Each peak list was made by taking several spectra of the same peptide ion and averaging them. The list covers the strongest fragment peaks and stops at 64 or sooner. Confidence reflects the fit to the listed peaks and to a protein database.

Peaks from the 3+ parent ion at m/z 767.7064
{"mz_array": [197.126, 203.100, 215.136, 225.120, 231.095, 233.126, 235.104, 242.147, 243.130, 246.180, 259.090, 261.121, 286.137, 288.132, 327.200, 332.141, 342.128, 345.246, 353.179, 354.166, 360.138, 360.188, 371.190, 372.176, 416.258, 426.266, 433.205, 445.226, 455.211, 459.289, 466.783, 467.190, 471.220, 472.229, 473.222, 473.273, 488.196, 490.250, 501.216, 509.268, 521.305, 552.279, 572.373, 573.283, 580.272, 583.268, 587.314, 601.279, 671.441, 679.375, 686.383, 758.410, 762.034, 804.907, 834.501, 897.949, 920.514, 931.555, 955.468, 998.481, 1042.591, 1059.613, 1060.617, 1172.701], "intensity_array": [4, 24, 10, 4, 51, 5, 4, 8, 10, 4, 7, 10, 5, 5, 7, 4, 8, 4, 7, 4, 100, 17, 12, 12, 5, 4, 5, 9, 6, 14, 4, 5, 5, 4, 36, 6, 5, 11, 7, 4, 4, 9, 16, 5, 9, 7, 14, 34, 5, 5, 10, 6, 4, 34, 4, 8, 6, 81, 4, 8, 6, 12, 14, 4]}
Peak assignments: y3 +QLR = 416.258 | y13 2+ = 804.907 | y14 2+ +W = 897.949 | y16 2+ +SN = 998.481 | b3-H2O = 288.132 | precursor-NH3 3+ = 762.034
Best candidate: GTFSNWPVGVNRYEYDQLR
Estimated probability: 60%
Competing matches: none found

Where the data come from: This sample is of Zea mays origin. The experiment used CID for fragmentation.